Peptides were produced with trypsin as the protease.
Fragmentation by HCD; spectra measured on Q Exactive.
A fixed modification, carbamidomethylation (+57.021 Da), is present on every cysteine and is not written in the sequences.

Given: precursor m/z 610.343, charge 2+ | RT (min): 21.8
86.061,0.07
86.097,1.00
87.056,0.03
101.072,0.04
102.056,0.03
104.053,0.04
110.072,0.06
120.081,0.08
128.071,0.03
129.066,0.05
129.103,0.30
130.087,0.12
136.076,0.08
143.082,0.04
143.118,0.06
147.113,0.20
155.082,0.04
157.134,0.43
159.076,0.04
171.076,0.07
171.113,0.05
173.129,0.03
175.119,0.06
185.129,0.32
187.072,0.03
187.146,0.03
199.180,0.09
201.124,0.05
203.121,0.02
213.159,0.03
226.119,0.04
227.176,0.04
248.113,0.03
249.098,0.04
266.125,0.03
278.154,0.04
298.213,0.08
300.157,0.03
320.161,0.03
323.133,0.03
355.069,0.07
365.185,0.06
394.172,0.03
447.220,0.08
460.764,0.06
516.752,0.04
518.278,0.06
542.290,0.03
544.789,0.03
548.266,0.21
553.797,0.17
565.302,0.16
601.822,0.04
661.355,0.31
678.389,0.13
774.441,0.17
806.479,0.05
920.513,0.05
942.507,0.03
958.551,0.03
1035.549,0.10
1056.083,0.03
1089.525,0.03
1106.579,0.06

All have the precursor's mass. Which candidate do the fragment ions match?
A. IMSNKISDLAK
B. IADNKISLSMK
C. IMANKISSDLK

B, which is IADNKISLSMK. Per candidate, the matched b and y ions number 3 for A, 16 for B and 3 for C.

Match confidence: 0.99
Ion assignments:
86.097,imm L/I
87.056,imm N
104.053,imm M
129.103,y1-H2O
130.087,y1-NH3
147.113,y1
157.134,a2
159.076,internal AD-CO
173.129,internal IS-CO
185.129,b2
187.072,internal AD
201.124,internal IS
278.154,y2
300.157,b3
365.185,y3
460.764,y8++
518.278,y9++
542.290,b5
544.789,y10-H2O++
548.266,y5-NH3
553.797,y10++
565.302,y5
601.822,precursor-NH3++
661.355,y6-NH3
678.389,y6
806.479,y7
920.513,y8
942.507,b9
1035.549,y9
1106.579,y10